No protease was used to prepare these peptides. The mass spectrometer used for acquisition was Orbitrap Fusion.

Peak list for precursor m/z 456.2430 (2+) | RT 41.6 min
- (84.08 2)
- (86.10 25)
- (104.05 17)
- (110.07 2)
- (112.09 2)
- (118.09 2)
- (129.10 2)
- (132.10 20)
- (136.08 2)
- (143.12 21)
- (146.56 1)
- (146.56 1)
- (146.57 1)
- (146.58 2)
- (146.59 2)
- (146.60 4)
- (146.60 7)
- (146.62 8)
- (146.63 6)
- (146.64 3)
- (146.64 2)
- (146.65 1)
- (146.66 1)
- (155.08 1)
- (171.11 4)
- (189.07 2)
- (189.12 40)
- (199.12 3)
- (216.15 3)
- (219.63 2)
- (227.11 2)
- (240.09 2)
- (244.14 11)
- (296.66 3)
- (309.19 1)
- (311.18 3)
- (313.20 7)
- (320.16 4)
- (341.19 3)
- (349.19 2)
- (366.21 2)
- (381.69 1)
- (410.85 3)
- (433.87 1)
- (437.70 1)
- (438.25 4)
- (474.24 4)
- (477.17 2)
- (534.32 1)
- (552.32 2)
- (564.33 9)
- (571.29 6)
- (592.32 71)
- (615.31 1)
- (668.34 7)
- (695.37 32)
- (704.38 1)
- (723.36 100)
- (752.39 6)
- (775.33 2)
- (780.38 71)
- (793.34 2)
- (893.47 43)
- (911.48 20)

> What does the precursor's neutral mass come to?
Applying (m/z − 1.00728) × 2 yields 910.471 Da.

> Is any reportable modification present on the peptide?
No, none.

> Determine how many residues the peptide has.
9 residues in total.

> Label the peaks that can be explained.
132.10 y1 | 189.12 y2 | 320.16 y3 | 474.24 y5 | 571.29 y6 | 668.34 y7 | 244.14 b2 | 341.19 b3 | 438.25 b4 | 219.63 b4^2 | 592.32 b6 | 296.66 b6^2 | 723.36 b7 | 780.38 b8 | 171.11 y2-18 | 227.11 b2-17 | 381.69 b8-18^2 | 216.15 a2 | 313.20 a3 | 564.33 a6 | 695.37 a7 | 752.39 a8 | 911.48 parent | 155.08 int(PG) | 189.07 int(GM) | 349.19 int(PPPG) | 86.10 imm L/I | 104.05 imm M | 112.09 imm R-17

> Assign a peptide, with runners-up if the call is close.
RSPPPGMGL, 0.99

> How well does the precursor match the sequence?
Error +2.2 ppm vs. calculated m/z 456.2420.

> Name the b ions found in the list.
b2, b3, b4, b6, b7 and b8.